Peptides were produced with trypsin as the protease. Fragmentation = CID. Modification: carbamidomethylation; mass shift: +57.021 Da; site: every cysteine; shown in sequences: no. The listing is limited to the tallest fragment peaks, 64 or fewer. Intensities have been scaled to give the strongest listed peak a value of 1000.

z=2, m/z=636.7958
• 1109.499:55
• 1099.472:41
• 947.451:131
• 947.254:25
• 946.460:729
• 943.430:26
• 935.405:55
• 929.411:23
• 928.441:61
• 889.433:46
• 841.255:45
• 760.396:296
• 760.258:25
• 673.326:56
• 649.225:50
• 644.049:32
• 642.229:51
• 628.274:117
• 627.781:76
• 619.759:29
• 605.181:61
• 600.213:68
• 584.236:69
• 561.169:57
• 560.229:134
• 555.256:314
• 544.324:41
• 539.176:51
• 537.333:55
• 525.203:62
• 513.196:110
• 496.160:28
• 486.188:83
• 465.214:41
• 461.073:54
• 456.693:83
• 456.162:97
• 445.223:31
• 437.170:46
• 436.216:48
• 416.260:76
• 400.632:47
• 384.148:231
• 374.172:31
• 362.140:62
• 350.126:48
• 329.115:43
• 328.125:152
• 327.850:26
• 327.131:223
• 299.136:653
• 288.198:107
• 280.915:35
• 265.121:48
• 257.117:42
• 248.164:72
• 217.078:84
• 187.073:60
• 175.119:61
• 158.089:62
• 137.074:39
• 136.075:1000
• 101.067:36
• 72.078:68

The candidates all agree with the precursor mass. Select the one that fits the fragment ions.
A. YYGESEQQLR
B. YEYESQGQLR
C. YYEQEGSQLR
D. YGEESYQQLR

YYGESEQQLR (A). Tally of matched b and y ions: 11 for A, 4 for B, 7 for C and 5 for D.

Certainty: near certain
Assignments: 175.119 = y1, 288.198 = y2, 416.260 = y3, 544.324 = y4, 760.396 = y6, 889.433 = y7, 445.223 = y7^2, 946.460 = y8, 555.256 = y9^2, 327.131 = b2, 513.196 = b4, 436.216 = y7-H2O^2, 928.441 = y8-H2O, 465.214 = y8-NH3^2, 299.136 = a2, 627.781 = p-H2O^2, 628.274 = p-NH3^2, 136.075 = immonium Y